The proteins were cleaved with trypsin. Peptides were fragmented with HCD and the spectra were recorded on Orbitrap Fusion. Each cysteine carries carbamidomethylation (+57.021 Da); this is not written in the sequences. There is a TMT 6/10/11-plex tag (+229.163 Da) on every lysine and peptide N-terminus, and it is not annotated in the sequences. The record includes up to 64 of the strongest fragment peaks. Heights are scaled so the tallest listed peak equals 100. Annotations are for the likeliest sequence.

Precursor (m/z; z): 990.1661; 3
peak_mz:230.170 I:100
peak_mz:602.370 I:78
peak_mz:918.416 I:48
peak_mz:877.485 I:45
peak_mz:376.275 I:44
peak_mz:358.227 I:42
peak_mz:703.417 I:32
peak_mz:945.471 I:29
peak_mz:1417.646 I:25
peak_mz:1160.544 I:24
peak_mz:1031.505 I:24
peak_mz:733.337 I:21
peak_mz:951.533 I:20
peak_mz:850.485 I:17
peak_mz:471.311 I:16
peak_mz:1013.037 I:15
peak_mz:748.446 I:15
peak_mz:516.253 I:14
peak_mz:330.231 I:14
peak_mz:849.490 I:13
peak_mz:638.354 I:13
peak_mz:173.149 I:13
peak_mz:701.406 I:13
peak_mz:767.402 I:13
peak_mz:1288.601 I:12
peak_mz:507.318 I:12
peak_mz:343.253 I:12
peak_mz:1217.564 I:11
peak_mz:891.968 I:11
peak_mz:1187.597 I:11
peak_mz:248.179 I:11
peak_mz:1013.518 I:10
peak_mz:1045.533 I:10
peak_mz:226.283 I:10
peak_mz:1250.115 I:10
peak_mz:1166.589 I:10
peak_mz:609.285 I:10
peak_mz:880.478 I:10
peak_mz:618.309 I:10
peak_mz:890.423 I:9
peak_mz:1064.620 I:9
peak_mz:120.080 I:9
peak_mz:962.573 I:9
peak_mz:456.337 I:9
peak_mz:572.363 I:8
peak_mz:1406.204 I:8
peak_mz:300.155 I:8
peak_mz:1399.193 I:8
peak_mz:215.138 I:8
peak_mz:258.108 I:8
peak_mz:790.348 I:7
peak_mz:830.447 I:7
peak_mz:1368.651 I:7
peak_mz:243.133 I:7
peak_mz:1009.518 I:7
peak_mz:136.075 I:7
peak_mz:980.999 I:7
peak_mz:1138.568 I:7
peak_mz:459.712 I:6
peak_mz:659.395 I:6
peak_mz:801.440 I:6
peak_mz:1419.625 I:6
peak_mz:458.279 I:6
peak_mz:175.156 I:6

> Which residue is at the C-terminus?
K = lysine.

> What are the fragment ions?
- y1 +K, 376.28
- y3 +PE, 602.37
- y4 +T, 703.42
- y5 +F, 850.49
- y6 +T, 951.53
- y7 +I, 1064.62
- b2 +DL, 458.28
- b3 +C, 618.31
- b4 +D, 733.34
- b6 +GQ, 918.42
- b7 +L, 1031.51
- b8 +E, 1160.54
- b9 +G, 1217.56
- b10 +A, 1288.60
- b11 +E, 1417.65
- a6, 890.42
- EGA internal, 258.11
- LEG internal, 300.16
- imm F, 120.08
- tag ion, 230.17

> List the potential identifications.
* DLCDGQLEGAEIGSTEITFTPEK, very high, 99%

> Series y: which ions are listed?
y1, y3, y4, y5, y6 and y7.

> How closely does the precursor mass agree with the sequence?
Theoretical m/z 990.1669; mass error -0.8 ppm.

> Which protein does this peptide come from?
RNA 3'-terminal phosphate cyclase (RTCA, O00442), residues 61 to 83.

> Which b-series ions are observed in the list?
b2, b3, b4, b6, b7, b8, b9, b10 and b11.